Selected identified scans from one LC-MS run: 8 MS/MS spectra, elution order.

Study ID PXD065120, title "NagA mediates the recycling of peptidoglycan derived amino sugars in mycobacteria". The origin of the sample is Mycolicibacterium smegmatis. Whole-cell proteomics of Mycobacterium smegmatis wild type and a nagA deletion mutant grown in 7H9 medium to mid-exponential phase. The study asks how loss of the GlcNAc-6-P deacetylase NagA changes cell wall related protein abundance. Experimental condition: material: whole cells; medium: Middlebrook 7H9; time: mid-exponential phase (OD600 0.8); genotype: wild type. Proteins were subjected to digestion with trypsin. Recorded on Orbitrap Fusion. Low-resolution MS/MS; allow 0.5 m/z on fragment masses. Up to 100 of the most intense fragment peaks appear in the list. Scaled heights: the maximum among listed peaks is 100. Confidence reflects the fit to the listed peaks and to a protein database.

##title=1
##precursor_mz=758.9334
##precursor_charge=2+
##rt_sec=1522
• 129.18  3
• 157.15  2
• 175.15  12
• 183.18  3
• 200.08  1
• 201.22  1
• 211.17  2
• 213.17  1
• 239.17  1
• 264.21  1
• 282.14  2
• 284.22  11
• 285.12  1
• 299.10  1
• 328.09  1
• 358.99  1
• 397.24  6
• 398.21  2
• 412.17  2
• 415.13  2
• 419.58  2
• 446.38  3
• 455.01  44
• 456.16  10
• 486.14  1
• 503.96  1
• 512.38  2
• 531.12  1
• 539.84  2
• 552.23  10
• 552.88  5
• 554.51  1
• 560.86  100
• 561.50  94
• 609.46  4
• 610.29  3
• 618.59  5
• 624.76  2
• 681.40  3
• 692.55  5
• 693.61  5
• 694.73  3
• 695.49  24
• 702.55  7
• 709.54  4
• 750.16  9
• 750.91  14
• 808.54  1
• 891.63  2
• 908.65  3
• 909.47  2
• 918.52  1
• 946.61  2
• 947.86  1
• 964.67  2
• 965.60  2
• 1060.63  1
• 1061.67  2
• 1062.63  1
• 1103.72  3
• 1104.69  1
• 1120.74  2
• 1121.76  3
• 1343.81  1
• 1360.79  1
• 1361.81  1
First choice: LPADPDAKPRPLAR
Confidence in the match: 99%
Labelled peaks: {"y1": 175.15, "y6": 709.54, "y7 2+": 419.58, "y8": 908.65, "y8 2+": 455.01, "y10": 1120.74, "y10 2+": 560.86, "y11 2+": 618.59, "y13 2+": 702.55, "b2": 211.17, "b4": 397.24, "y6-NH3": 692.55, "y8-NH3": 891.63, "y10-NH3": 1103.72, "y13-H2O 2+": 693.61, "a2": 183.18, "y10-H2O 2+ or y10-NH3 2+": 552.23, "precursor-H2O 2+": 750.16, "precursor-NH3 2+": 750.91, "b4 isotope": 398.21, "y8 isotope": 909.47, "y10-NH3 isotope": 1104.69}

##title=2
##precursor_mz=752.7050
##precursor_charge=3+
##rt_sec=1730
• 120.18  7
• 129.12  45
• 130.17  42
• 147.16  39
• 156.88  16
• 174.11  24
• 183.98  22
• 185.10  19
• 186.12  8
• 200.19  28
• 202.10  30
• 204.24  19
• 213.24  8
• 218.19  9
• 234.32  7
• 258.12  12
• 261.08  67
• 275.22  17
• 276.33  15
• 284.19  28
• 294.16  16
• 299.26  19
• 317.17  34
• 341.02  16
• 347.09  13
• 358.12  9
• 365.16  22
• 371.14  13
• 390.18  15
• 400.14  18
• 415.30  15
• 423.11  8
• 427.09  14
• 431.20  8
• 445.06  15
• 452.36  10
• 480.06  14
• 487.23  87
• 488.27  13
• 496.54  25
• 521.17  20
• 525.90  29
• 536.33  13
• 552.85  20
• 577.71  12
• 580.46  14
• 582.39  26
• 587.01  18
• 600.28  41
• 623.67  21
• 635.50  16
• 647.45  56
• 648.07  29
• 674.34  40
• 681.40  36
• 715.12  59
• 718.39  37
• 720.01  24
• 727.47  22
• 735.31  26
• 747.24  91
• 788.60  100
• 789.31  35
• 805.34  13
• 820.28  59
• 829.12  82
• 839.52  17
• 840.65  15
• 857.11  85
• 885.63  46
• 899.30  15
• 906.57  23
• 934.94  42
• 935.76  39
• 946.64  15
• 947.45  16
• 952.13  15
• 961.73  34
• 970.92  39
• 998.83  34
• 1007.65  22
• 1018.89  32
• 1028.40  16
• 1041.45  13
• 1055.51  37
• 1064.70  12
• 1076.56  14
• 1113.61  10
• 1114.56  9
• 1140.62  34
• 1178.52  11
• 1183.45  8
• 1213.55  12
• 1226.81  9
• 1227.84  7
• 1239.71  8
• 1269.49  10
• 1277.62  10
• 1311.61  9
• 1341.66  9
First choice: NSDAGVHHEVLRPEDIPEGGK
Confidence in the match: 99%
Labelled peaks: {"y1": 147.16, "y2": 204.24, "y3": 261.08, "y4": 390.18, "y5": 487.23, "y6": 600.28, "y8 2+": 423.11, "y13 2+": 720.01, "y14 2+": 788.60, "y15 2+": 857.11, "y16 2+": 906.57, "y17 2+": 934.94, "y18 2+": 970.92, "y18 3+": 647.45, "b2": 202.10, "b3": 317.17, "b5": 445.06, "b7": 681.40, "b9": 947.45, "b11 2+": 580.46, "b15 2+": 829.12, "b16 2+": 885.63, "b18 2+": 998.83, "b20 2+": 1055.51, "y1-H2O": 129.12, "y6-H2O": 582.39, "b2-H2O": 183.98, "b4-NH3": 371.14, "b5-H2O": 427.09, "a2": 174.11, "y7 or y20 3+": 715.12, "y19 2+ or b10-H2O": 1028.40, "y5 isotope": 488.27}

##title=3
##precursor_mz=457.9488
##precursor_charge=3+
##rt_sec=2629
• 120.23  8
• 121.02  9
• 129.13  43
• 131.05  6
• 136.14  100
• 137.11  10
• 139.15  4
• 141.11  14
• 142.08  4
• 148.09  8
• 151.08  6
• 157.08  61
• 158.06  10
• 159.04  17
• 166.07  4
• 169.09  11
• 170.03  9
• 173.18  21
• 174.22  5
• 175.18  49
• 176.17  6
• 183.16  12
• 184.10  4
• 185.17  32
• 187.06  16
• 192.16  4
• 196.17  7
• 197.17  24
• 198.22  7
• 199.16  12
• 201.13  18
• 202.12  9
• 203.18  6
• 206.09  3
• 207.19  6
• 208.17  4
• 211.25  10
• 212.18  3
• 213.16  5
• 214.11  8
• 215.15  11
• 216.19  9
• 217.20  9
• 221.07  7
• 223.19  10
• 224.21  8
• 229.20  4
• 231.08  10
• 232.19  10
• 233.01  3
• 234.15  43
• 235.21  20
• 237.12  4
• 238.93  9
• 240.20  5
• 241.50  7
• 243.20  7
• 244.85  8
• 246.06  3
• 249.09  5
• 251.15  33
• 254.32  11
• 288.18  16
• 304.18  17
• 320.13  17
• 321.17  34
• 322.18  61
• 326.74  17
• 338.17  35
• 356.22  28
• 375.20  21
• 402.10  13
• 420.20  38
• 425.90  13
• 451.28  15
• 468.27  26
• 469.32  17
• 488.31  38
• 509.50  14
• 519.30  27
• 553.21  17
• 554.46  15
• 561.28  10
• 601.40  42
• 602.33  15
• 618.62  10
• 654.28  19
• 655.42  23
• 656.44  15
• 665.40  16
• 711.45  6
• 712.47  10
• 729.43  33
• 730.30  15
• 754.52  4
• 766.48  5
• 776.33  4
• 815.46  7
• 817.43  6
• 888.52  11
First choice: KLAALGVTVVGTSR
Confidence in the match: 98%
Labelled peaks: {"y1": 175.18, "y4": 420.20, "y5": 519.30, "b8": 754.52, "a2": 214.11, "y1-H2O or b3 2+": 157.08}

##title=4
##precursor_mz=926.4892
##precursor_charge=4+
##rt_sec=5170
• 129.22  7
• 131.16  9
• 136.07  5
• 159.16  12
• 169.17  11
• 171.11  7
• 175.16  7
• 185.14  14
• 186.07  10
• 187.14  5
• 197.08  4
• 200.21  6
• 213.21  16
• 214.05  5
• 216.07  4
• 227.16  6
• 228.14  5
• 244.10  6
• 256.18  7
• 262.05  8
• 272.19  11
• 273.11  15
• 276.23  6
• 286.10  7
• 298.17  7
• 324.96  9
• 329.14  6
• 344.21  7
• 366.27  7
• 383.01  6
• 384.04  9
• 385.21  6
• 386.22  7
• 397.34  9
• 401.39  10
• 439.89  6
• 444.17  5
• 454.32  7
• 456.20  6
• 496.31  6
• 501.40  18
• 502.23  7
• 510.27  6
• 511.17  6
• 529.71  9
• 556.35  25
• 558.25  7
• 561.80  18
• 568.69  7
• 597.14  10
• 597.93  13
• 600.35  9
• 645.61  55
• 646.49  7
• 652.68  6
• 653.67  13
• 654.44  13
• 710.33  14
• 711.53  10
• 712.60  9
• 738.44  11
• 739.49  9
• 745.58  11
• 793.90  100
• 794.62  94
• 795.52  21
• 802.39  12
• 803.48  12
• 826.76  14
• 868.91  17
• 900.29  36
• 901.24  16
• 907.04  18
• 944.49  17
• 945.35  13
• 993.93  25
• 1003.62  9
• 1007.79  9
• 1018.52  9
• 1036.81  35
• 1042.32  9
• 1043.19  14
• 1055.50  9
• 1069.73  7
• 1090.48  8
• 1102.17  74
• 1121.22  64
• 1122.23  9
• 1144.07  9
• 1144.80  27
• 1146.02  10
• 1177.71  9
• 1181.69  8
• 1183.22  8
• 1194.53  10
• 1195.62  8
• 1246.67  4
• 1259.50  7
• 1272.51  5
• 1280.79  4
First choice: SANAGPVQFDIPLREPLVPDPAEPAGGTIPPGRPGGR
Confidence in the match: 99%
Labelled peaks: {"y1": 175.16, "y4": 386.22, "y8 2+": 397.34, "y10": 1007.79, "y14 2+": 645.61, "y16 2+": 745.58, "y17 2+": 793.90, "y19 2+": 900.29, "b2": 159.16, "b3": 273.11, "b4": 344.21, "b3-NH3": 256.18, "b5-NH3": 384.04, "a2": 131.16, "b7 or y13 2+": 597.14}

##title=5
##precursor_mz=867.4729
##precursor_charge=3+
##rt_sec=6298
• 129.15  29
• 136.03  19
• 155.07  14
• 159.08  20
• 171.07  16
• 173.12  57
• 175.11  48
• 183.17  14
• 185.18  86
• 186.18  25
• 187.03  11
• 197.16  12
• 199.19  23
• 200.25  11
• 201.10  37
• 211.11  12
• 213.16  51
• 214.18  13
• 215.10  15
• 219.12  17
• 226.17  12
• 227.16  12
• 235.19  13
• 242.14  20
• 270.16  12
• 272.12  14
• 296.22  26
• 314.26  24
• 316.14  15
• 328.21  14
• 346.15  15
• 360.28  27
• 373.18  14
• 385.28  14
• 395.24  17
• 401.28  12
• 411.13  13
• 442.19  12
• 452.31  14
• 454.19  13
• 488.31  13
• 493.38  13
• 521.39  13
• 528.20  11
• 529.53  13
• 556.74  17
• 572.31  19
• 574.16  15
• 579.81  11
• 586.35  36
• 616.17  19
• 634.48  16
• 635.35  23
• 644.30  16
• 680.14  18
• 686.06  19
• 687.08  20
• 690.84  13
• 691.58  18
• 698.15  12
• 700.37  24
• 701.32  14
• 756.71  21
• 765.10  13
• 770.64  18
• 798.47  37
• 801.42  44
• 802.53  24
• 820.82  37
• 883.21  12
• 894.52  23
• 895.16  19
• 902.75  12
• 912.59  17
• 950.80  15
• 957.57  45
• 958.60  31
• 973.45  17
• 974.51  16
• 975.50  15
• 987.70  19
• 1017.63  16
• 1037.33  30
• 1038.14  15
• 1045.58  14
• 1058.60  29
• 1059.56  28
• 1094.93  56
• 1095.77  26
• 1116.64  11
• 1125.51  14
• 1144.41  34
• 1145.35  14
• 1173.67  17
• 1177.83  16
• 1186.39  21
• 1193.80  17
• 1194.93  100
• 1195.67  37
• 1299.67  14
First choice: LVTVDVADRFLEALTGVTNPEGKR
Confidence in the match: 99%
Labelled peaks: {"y1": 175.11, "y3": 360.28, "y5": 586.35, "y6": 700.37, "y7": 801.42, "y7 2+": 401.28, "y9": 957.57, "y10": 1058.60, "y16 2+": 894.52, "y18 2+": 987.70, "y19 2+": 1037.33, "y20 2+": 1094.93, "y21 2+": 1144.41, "y22 2+": 1194.93, "b2": 213.16, "b3": 314.26, "b10": 1116.64, "b12 2+": 680.14, "b3-H2O": 296.22, "b4-H2O": 395.24, "a2": 185.18, "a4": 385.28, "y6 isotope": 701.32, "y7 isotope": 802.53, "y9 isotope": 958.60}

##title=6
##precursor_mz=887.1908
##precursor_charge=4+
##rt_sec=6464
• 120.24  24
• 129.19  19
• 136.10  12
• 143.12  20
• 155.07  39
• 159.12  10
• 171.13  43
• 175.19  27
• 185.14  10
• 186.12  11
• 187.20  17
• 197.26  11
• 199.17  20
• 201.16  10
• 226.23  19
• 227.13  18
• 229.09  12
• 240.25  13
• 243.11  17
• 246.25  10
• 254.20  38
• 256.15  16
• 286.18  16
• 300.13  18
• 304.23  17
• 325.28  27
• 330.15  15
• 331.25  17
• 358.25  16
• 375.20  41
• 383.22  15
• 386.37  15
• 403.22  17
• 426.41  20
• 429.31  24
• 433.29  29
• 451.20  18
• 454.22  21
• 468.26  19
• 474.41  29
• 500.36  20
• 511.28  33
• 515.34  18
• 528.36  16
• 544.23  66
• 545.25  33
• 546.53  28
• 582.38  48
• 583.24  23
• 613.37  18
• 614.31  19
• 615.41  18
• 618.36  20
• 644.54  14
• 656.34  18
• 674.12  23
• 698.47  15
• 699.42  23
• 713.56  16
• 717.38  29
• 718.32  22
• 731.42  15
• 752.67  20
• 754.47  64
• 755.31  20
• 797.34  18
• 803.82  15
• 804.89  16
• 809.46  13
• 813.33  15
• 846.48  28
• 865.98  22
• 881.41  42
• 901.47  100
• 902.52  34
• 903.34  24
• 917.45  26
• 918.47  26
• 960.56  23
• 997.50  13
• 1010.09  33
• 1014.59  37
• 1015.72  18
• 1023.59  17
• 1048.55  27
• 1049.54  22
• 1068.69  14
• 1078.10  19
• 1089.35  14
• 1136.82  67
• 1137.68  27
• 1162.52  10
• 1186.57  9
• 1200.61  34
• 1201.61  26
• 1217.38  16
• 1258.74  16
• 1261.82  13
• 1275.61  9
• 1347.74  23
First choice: VVGFVASAPGFGGQPGVVNGASELFGEIFGDAGAHAR as its M+1 isotope
Confidence in the match: 90%
Labelled peaks: {"y1": 175.19, "y2": 246.25, "y3": 383.22, "y4": 454.22, "y5": 511.28, "y6": 582.38, "y8": 754.47, "y9": 901.47, "y10": 1014.59, "y12": 1200.61, "y13": 1347.74, "b2": 199.17, "b4": 403.22, "b8": 731.42, "y10-NH3": 997.50, "a2": 171.13, "a5": 474.41, "b3 or y5 2+": 256.15, "immonium F": 120.24, "y6 isotope": 583.24, "y8 isotope": 755.31, "y9 isotope": 902.52, "y10 isotope": 1015.72, "y12 isotope": 1201.61}

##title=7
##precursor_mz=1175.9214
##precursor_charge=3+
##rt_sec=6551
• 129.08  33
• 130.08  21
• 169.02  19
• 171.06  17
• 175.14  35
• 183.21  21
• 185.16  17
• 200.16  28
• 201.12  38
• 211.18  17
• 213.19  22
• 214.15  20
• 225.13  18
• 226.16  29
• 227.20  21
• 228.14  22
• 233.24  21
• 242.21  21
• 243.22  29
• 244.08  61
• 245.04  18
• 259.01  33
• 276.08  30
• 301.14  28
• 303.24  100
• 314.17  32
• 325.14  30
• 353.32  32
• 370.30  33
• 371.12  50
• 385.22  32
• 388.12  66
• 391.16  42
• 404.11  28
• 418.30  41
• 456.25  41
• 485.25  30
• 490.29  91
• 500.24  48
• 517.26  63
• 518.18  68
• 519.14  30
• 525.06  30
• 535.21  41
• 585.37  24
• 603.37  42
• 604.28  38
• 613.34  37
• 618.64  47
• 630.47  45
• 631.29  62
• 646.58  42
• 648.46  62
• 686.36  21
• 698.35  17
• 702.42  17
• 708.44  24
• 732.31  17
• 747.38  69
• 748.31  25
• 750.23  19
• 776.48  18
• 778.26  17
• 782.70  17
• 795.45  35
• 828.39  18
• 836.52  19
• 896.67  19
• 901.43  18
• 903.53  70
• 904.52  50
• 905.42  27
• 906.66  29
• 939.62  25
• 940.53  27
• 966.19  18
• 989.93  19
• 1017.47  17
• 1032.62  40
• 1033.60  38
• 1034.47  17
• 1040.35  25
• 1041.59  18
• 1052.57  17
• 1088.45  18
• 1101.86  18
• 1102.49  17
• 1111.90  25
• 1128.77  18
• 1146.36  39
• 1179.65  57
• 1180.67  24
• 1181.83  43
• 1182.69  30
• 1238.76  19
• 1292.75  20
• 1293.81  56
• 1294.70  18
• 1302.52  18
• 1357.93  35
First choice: SGNEFLFQQLAAQNVETINELFEGVETVDRK
Confidence in the match: 99%
Labelled peaks: {"y2": 303.24, "y3": 418.30, "y4": 517.26, "y6": 747.38, "y8": 903.53, "y9": 1032.62, "y10": 1179.65, "y11": 1292.75, "y17 2+": 989.93, "y18 3+": 698.35, "y20 2+": 1146.36, "y21 2+": 1181.83, "y23 2+": 1302.52, "b3": 259.01, "b4": 388.12, "b5": 535.21, "b6": 648.46, "b7": 795.45, "b17 2+": 939.62, "y1-H2O": 129.08, "b3-NH3": 242.21, "y6 isotope": 748.31, "y8 isotope": 904.52, "y10 isotope": 1180.67}

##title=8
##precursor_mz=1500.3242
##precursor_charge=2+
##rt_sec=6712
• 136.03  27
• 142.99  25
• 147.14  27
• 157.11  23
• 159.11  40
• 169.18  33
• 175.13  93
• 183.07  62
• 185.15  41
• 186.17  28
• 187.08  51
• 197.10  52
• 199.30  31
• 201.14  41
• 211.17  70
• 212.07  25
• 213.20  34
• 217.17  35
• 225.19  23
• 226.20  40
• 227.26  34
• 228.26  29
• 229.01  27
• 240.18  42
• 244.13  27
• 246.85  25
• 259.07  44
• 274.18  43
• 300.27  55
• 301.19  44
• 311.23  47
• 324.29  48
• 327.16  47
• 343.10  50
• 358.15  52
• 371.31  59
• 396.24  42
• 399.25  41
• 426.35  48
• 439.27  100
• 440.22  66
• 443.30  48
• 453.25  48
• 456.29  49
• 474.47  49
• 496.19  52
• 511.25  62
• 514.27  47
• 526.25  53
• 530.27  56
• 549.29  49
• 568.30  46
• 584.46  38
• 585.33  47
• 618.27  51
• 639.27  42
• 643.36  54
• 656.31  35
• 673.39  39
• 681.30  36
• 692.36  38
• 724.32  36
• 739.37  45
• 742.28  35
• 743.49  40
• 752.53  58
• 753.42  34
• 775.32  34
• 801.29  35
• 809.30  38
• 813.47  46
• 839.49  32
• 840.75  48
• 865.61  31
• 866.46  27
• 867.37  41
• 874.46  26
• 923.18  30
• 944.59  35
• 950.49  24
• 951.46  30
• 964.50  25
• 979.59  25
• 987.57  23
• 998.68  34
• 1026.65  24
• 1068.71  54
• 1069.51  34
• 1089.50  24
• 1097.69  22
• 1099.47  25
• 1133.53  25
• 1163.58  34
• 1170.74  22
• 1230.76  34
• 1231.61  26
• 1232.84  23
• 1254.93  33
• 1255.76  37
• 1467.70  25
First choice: GLQPLLDELALIDAAPDADALAAVLGGLQR
Confidence in the match: 90%
Labelled peaks: {"y1": 175.13, "y5": 530.27, "y6": 643.36, "y7": 742.28, "y8": 813.47, "y11": 1068.71, "y13": 1254.93, "b4": 396.24, "b9": 979.59, "b11": 1163.58, "y1-H2O": 157.11, "a2": 142.99, "a9": 951.46}